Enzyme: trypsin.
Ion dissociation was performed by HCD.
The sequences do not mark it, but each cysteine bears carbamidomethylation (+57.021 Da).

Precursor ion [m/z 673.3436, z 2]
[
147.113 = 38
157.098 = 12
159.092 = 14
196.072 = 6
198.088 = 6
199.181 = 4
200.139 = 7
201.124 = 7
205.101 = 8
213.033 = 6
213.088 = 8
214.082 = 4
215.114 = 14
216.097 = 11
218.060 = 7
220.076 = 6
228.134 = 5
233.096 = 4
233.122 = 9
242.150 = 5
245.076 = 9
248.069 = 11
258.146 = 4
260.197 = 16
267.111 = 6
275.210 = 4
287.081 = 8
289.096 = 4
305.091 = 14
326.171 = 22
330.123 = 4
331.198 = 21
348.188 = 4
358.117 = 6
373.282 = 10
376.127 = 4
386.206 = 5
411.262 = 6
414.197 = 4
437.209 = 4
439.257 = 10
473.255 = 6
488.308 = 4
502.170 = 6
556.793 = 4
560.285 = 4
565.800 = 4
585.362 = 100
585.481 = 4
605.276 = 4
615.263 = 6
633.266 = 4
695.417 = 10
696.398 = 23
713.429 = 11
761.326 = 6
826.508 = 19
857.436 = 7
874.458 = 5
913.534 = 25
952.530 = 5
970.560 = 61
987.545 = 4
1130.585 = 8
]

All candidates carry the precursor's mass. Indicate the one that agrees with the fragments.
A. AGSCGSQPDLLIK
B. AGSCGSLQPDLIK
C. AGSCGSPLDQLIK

B fits best. Matching b and y ions: 10 for A, 15 for B and 10 for C.

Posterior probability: 99%
Labelled peaks:
| m/z | ion |
|---|---|
| 147.11 | y1 |
| 198.09 | b3-H2O |
| 201.12 | int(SL) |
| 213.09 | int(PD) |
| 216.10 | b3 |
| 218.06 | int(CG) |
| 220.08 | int(SC-CO) |
| 242.15 | int(LQ) |
| 248.07 | int(SC) |
| 258.15 | int(GSL) |
| 260.20 | y2 |
| 287.08 | int(GSC-H2O) |
| 305.09 | int(GSC) |
| 326.17 | int(PDL) |
| 358.12 | b4-H2O |
| 373.28 | y3 |
| 376.13 | b4 |
| 386.21 | int(GSLQ) |
| 439.26 | int(PDLI) |
| 488.31 | y4 |
| 502.17 | b6-H2O |
| 556.79 | y10-H2O^2+ |
| 565.80 | y10^2+ |
| 585.36 | y5 |
| 605.28 | a7 |
| 615.26 | b7-H2O |
| 633.27 | b7 |
| 695.42 | y6-H2O |
| 696.40 | y6-NH3 |
| 713.43 | y6 |
| 761.33 | b8 |
| 826.51 | y7 |
| 913.53 | y8 |
| 970.56 | y9 |
| 1130.59 | y10 |